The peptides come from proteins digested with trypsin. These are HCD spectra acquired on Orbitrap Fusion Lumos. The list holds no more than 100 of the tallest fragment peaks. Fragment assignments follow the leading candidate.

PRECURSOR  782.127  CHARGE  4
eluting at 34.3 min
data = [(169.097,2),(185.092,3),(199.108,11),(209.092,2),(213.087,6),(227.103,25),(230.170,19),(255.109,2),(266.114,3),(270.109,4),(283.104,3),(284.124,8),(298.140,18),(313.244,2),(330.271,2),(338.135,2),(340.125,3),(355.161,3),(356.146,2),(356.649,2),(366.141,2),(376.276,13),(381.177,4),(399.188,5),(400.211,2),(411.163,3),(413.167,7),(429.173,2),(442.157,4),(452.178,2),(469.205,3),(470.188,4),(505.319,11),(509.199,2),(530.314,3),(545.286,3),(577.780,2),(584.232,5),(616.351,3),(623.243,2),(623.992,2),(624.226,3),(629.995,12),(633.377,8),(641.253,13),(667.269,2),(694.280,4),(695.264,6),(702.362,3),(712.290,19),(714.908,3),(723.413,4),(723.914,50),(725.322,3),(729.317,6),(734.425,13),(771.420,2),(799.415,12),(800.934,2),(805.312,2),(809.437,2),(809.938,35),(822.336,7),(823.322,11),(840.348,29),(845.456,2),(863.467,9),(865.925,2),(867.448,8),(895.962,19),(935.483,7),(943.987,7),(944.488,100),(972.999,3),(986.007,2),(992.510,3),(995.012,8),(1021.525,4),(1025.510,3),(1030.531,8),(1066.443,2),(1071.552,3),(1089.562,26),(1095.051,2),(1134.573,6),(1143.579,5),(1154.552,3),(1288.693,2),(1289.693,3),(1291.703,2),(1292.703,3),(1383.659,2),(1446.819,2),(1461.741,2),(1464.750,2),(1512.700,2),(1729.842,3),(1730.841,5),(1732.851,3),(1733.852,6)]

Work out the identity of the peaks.
169.10 = internal PA, 185.09 = a2, 199.11 = internal TP, 209.09 = internal PE-H2O, 213.09 = b2, 227.10 = internal PE, 230.17 = tag ion, 266.11 = b3-H2O, 270.11 = internal PGD, 284.12 = b3, 298.14 = internal PAE, 338.14 = internal PEE-H2O, 355.16 = internal QPE, 356.15 = internal PEE, 376.28 = y1, 399.19 = internal PEAT, 413.17 = b4, 442.16 = internal PGDGD, 452.18 = b5-H2O, 469.21 = internal PAEGN, 470.19 = b5, 505.32 = y2, 530.31 = internal GDK[+229.1629], 545.29 = y7++, 584.23 = b6, 616.35 = y3-NH3, 623.24 = b7-H2O, 624.23 = b7-NH3, 630.00 = y13+++, 633.38 = y3, 641.25 = b7, 694.28 = b8-H2O, 695.26 = b8-NH3, 712.29 = b8, 714.91 = y8-H2O++, 723.91 = y8++, 734.43 = y4, 799.42 = internal PGDGDK[+229.1629], 800.93 = y10-H2O++, 809.94 = y10++, 822.34 = b9-H2O, 823.32 = b9-NH3, 840.35 = b9, 845.46 = y5-H2O, 863.47 = y5, 867.45 = y11++, 895.96 = y12++, 935.48 = y13-H2O++, 944.49 = y13++, 986.01 = y14-H2O++, 992.51 = y6, 995.01 = y14++, 1021.53 = y15-H2O++, 1030.53 = y15++, 1066.44 = b11, 1071.55 = y7-H2O, 1089.56 = y7, 1095.05 = y16++, 1134.57 = y17-H2O++, 1143.58 = y17++, 1446.82 = y8

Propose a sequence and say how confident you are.
DPAEGNGAQPEATPGDGDK[+229.1629]PEETQEK[+229.1629]
Confidence: 0.99

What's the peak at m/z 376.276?
The annotation at m/z 376.276 is y1, which stands for the last residue (K), charge 1+.

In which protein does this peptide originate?
Neutral alpha-glucosidase AB (Ganab, Q8BHN3), residues 192 to 217.